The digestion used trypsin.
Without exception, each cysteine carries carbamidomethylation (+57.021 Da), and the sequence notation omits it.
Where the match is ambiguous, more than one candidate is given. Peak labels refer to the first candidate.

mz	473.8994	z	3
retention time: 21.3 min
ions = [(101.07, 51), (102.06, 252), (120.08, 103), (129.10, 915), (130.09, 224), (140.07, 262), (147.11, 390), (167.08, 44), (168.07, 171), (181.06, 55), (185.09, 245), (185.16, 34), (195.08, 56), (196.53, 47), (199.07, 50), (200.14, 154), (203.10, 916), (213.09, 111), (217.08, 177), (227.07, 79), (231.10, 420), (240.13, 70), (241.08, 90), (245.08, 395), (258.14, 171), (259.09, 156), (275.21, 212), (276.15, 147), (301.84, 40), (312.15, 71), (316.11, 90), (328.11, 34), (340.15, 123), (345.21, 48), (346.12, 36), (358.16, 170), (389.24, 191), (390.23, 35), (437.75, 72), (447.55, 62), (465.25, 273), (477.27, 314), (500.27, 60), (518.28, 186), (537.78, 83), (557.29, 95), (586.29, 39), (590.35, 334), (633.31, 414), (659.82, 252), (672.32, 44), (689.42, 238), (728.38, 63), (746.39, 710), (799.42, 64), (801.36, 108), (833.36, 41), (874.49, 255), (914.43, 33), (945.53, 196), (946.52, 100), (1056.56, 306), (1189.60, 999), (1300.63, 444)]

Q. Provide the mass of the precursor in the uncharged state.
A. 1418.676 Da; that is (m/z − 1.00728) times 3.

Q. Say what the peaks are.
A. 147.11: y1+, 276.15: y2+, 389.24: y3+, 518.28: y4+, 633.31: y5+, 746.39: y6+, 874.49: y7+, 437.75: y7++, 945.53: y8+, 537.78: y9++, 1189.60: y10+, 659.82: y11++, 231.10: b2+, 346.12: b3+, 129.10: y1-H2O+, 130.09: y1-NH3+, 258.14: y2-H2O+, 500.27: y4-H2O+, 728.38: y6-H2O+, 1056.56: y9-H2O+, 586.29: y10-H2O++, 1300.63: y11-H2O+, 213.09: b2-H2O+, 328.11: b3-H2O+, 203.10: a2+, 200.14: internal-AK, 217.08: internal-ED-CO, 227.07: internal-ED-H2O, 245.08: internal-ED, 316.11: internal-DEA, 340.15: internal-IDE-H2O, 358.16: internal-IDE, 102.06: E immonium

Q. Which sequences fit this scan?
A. TEDEAKIDELEK 0.99